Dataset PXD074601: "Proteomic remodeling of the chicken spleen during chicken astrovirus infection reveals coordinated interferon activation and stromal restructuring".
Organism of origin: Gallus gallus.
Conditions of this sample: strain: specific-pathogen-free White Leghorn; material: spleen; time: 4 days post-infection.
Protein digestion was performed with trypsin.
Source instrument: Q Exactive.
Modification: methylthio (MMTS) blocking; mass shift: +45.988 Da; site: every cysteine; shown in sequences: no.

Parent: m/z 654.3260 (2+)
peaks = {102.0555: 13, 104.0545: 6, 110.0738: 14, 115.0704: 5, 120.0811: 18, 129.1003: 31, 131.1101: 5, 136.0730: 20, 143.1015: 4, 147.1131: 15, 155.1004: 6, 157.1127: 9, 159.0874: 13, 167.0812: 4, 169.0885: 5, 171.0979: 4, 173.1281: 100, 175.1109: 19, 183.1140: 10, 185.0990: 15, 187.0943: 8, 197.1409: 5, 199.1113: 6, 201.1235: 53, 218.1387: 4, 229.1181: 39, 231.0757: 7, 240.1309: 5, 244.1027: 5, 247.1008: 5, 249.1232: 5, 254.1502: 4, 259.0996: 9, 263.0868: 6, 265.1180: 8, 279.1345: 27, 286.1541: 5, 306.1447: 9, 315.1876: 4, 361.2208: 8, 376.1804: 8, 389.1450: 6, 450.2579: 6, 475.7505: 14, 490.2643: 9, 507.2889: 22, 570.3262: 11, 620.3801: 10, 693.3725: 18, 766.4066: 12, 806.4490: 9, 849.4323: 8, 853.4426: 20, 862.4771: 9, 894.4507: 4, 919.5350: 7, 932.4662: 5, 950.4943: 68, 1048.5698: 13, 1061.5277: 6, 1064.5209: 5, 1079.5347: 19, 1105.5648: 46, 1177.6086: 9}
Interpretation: VEEPSIYESVR
Match probability: 0.99
Modified residues: none; Chemical formula: C57H90N14O21; Mass error: -2.3 ppm; Bonds covered: 6 of 10; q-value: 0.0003; Measured neutral mass: 1306.637 Da; Residues whose order the peaks leave open: V1-E2, I6-Y7, S9-R11
Fragment ions: imm. E at 102.0555; imm. Y at 136.0730; a2 at 201.1235; b2 at 229.1181; y3 at 361.2208; y8^2 at 475.7505; y4 at 490.2643; y6 at 766.4066; y7 at 853.4426; y8 at 950.4943; y9-H2O at 1061.5277; y9 at 1079.5347